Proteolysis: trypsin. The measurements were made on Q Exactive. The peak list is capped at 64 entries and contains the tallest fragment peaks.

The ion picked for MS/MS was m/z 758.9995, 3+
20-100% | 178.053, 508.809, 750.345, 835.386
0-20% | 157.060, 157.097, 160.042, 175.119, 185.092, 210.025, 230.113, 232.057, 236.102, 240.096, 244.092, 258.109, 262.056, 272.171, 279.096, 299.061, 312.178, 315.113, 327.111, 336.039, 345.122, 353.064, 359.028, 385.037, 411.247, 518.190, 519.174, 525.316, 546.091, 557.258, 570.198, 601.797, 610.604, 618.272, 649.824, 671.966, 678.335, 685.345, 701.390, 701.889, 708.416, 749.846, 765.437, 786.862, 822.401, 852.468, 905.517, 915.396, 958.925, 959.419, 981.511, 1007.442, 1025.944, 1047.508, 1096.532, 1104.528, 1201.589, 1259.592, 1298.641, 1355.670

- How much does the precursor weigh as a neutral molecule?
  2273.977 Da. Working: subtract the proton mass 1.00728 from the m/z, then multiply by 3.

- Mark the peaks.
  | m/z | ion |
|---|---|
| 175.119 | y1+ |
| 272.171 | y2+ |
| 525.316 | y5+ |
| 685.345 | y6+ |
| 822.401 | y7+ |
| 1047.508 | y10+ |
| 1104.528 | y11+ |
| 1201.589 | y12+ |
| 1298.641 | y13+ |
| 649.824 | y13++ |
| 1355.670 | y14+ |
| 678.335 | y14++ |
| 786.862 | y16++ |
| 835.386 | y17++ |
| 915.396 | y18++ |
| 958.925 | y19++ |
| 1007.442 | y20++ |
| 671.966 | y20+++ |
| 749.846 | y15-NH3++ |
| 157.060 | b2-H2O+ |
| 244.092 | b3-H2O+ |
| 315.113 | C(cam)PG internal |
| 327.111 | PSC(cam)-H2O internal |
| 345.122 | PSC(cam) internal |
| 750.345 | y15-NH3++ isotope |
| 959.419 | y19++ isotope |

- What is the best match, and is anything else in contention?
  SSSPSC(cam)PGC(cam)GPPGPGAHC(cam)PGVPR (secure)